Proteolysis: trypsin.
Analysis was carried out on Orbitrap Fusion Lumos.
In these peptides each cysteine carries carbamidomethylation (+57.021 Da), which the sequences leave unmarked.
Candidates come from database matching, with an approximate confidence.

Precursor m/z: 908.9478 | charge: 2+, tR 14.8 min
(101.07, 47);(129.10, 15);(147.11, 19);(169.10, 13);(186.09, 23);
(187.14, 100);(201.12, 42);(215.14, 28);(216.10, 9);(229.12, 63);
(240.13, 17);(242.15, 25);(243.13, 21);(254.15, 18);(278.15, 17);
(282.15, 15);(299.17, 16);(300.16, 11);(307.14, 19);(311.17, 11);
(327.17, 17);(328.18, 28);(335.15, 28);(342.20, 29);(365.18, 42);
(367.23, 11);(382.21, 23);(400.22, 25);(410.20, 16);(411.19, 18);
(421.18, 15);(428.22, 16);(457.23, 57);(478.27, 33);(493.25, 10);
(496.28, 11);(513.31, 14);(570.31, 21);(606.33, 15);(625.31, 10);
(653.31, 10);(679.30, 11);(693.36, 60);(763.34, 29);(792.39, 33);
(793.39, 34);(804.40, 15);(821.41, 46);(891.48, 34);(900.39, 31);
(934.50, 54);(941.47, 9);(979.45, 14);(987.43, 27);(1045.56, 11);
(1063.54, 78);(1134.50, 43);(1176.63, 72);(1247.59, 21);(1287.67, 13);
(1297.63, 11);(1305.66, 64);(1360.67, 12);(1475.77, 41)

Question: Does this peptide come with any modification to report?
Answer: None.

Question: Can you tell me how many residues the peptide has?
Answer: Number of residues: 16.

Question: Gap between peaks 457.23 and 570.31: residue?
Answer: Taking the difference yields 113.08, in agreement with leucine or isoleucine (L/I), residue mass 113.08.

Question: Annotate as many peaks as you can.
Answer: 147.11 y1, 307.14 y2, 421.18 y3, 763.34 y7, 900.39 y8, 987.43 y9, 1134.50 y10, 1247.59 y11, 1360.67 y12, 229.12 b2, 328.18 b3, 457.23 b4, 570.31 b5, 1297.63 b12, 129.10 y1-H2O, 201.12 a2, 342.20 internal IVE

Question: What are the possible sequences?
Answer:
1) DIVELLFSHGADVNCK: high

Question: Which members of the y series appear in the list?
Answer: y1, y2, y3, y7, y8, y9, y10, y11 and y12.

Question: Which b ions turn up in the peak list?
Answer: b2, b3, b4, b5 and b12.

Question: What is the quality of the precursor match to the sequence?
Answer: The calculated m/z comes out at 908.9485, for an error of -0.8 ppm.